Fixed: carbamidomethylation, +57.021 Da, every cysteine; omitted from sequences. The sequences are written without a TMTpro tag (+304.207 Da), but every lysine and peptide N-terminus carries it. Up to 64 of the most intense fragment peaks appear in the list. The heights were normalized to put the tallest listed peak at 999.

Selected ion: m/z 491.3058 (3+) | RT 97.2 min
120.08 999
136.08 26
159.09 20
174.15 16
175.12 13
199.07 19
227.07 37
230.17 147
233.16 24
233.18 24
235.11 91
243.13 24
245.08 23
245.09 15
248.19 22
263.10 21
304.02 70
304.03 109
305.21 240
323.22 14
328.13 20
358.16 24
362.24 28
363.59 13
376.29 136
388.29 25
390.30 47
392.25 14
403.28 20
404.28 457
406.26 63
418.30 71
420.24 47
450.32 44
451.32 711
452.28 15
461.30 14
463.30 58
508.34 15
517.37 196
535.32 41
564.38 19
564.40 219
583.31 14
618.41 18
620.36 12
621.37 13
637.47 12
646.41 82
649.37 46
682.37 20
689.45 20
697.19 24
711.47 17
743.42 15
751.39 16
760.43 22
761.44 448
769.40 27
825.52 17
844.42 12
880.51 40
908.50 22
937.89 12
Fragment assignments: y1 at 451.32; y2 at 564.40; y3 at 711.47; b1 at 404.28; b2 at 517.37; b3 at 646.41; b4 at 761.44; b5 at 908.50; b4-18 at 743.42; a1 at 376.29; a3 at 618.41; a5 at 880.51; int(ED-18) at 227.07; int(DF-28) at 235.11; int(LE) at 243.13; int(ED) at 245.08; int(DF) at 263.10; int(LED) at 358.16; F immonium at 120.08; cleaved tag at 305.21
Likeliest peptide: VLEDFLK
Certainty: 95%
Runners-up: none
Modified residues: only the fixed ones | Molecular formula: C57[13C]14H116N10[15N]4O18 | Error: +0.9 ppm | Precursor neutral mass: 1470.896 Da

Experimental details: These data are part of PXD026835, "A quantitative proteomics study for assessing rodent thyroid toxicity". Organism: Rattus norvegicus. Experimental condition: strain: Wistar (RjHan:WI), male; material: liver; fraction: 1. The digesting enzyme was trypsin. The measurements used Q Exactive HF as the mass spectrometer and HCD for fragmentation.